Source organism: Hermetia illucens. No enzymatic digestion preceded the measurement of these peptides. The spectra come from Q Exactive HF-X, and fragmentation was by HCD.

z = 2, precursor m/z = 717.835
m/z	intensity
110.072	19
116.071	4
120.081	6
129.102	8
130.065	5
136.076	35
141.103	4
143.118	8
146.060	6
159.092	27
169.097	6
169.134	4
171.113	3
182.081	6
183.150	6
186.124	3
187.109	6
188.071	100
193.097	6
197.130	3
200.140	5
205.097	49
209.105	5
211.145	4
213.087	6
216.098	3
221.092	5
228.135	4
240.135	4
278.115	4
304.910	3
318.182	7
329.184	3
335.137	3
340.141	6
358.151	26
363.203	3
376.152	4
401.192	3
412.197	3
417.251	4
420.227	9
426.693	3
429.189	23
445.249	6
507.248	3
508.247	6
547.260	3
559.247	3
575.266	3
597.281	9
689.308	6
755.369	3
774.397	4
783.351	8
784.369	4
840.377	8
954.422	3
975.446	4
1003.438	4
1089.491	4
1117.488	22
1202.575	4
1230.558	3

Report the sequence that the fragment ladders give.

The precursor ion (m/z 717.835, charge 2+) has a neutral mass of 1433.655 Da.

b fragments, read from the N-terminus, starting with one proton (1.007):
b2 221.092: +220.085 = a gap, perhaps G + Y
b3 358.151: +137.059 = H
b4 429.189: +71.038 = A
b6 597.281: +168.092 = a gap, perhaps A + P
b7 783.351: +186.070 = W
b8 840.377: +57.026 = G
b9 1003.438: +163.061 = Y
b? 1117.488: +114.050 = perhaps N, or G + G
b? 1230.558: +113.070 = L/I
Subtracting water and the last b ion from MH+: 186.09 = W

Partial sequence: [220.085]HA[168.092]WGY[114.050]LW. I and L are not distinguished.

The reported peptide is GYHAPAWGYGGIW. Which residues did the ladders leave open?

Gap 220.085 -> GY (220.085)
Gap 168.092 -> PA (168.090)
Gap 114.050 -> GG (114.043)
The peptide's calculated mass is 1433.652 Da.

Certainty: 99%
Peak assignments:
110.072	H immonium
136.076	Y immonium
141.103	AP-CO internal
143.118	GI-CO internal
159.092	W immonium
169.097	AP internal
171.113	GI internal
193.097	a2
205.097	y1
209.105	HA internal
221.092	b2
228.135	GGI internal
240.135	APA internal
278.115	GYG internal
318.182	y2
335.137	GYGG internal
340.141	b3-H2O
358.151	b3
401.192	a4
412.197	PAWG internal
429.189	b4
559.247	b11++
575.266	PAWGY internal
597.281	b6
755.369	a7
783.351	b7
840.377	b8
975.446	a9
1003.438	b9
1089.491	a11
1117.488	b11
1202.575	a12
1230.558	b12